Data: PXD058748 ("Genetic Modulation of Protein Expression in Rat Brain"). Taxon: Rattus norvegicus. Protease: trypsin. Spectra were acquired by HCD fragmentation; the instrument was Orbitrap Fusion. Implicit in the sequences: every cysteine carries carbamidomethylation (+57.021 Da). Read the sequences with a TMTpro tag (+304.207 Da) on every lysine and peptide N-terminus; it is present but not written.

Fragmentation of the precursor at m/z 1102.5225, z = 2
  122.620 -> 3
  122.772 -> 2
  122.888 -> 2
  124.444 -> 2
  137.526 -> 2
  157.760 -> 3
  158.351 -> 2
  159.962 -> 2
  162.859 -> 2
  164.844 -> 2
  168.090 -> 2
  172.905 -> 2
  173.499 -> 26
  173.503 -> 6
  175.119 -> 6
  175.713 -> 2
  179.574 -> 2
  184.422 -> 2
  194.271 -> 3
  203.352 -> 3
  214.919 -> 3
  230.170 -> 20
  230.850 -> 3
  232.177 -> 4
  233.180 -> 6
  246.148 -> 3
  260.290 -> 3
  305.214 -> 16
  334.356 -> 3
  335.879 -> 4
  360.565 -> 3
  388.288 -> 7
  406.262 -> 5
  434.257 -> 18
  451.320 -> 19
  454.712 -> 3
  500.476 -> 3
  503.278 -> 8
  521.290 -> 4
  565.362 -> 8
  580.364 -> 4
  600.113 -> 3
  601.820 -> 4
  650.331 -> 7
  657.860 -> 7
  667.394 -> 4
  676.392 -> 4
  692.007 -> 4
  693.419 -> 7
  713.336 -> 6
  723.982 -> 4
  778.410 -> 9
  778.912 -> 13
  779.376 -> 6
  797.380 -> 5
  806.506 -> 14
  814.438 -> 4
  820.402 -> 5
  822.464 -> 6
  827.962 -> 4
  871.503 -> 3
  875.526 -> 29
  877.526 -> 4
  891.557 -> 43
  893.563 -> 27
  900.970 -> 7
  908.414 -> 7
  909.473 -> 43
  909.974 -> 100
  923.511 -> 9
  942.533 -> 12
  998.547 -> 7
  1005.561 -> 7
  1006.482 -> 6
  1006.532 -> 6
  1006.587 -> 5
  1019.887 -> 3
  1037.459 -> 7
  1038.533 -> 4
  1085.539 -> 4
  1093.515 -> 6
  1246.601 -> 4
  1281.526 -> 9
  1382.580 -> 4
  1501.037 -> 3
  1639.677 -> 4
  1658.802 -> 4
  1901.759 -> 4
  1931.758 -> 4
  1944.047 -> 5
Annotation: 451.32 y1; 565.36 y2; 693.42 y3; 822.46 y4; 923.51 y5; 1038.53 y6; 713.34 y9++; 434.26 b1; 521.29 b2; 650.33 b3; 779.38 b4; 908.41 b5; 1037.46 b6; 1281.53 b8; 1382.58 b9; 1639.68 b11; 676.39 y3-NH3; 503.28 b2-H2O; 406.26 a1; 1093.52 parent-H2O++; 305.21 whole tag
Call: ESEEEEEDTEQNK - 0.99
PTMs: only the fixed ones | Calculated monoisotopic mass: 2203.0261 Da | Mass error: +2.0 ppm | Matched intensity: 23% | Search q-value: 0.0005 | Protein: Nucleolar and coiled-body phosphoprotein 1 (Nolc1, P41777) | Location: 566-578 | Organism: Rattus norvegicus | Precursor neutral mass: 2203.030 Da